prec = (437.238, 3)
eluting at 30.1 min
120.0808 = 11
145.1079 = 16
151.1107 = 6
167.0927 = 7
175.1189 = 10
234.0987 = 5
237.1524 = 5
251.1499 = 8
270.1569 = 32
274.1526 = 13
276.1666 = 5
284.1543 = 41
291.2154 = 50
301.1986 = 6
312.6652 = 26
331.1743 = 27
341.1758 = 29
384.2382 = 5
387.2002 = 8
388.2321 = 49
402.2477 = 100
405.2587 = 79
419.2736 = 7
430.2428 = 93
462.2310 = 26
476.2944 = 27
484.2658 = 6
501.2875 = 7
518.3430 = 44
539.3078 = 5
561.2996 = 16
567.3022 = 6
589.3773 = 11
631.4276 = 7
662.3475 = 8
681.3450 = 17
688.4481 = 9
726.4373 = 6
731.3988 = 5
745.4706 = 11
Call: [iTRAQ4plex]-RAEFTVE[Carbamidomethyl]TR, 40%
Matched peaks: 462.2310 [y3], 145.1079 [tag ion], 561.2996 [y4], 120.0808 [imm. F], 175.1189 [y1], 251.1499 [b3++], 662.3475 [y5], 501.2875 [b3], 484.2658 [b3-NH3], 151.1107 [b1++], 731.3988 [b5-H2O], 276.1666 [y2]

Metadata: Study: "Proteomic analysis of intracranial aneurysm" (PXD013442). Sample organism: Homo sapiens. Recorded for this sample: material: brain vessel tissue; groups in itraq mix: control and three intracranial aneurysm subgroups (pooled). Protease used: trypsin. MS2 spectra: HCD, acquired on LTQ Orbitrap.